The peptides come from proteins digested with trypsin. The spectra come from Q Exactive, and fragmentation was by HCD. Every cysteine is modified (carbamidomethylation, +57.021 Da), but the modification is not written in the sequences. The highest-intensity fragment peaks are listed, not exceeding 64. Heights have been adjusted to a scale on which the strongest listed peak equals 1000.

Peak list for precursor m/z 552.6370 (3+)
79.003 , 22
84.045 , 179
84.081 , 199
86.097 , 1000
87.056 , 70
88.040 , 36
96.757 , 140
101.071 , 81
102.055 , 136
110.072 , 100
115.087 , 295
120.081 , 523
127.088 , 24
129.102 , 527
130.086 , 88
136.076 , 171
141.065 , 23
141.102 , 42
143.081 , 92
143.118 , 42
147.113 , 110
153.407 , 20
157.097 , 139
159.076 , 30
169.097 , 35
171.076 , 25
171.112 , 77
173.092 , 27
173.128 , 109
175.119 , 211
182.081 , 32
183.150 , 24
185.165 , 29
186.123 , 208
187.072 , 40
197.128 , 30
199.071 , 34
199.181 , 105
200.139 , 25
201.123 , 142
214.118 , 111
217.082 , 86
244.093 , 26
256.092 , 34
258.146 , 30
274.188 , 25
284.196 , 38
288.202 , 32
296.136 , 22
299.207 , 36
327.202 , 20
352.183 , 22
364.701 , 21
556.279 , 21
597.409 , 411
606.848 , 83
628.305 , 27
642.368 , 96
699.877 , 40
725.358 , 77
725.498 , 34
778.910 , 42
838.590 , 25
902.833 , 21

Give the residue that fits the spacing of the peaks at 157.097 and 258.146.
The gap is 101.049, which matches threonine (T), residue mass 101.048.

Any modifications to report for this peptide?
The answer is no.

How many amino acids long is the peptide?
The peptide is 16 residues long.

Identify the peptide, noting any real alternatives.
VGTDAGDSDLKPIIVR, secure

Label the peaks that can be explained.
imm. L/I 86.10
a2 129.10
y5 597.41
y1 175.12
imm. K-NH3 84.08
b2 157.10
y12^2+ 642.37
int TD 217.08
y11^2+ 606.85
y15^2+ 778.91
y13^2+ 699.88
int DA 187.07
y5^2+ 299.21
imm. D 88.04
int TD-H2O 199.07
y6 725.50
int GT 159.08
b3 258.15
int DAG 244.09
y2 274.19
y7 838.59
int GT-H2O 141.07

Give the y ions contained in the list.
y1, y2, y5, y6, y7, y11, y12, y13 and y15.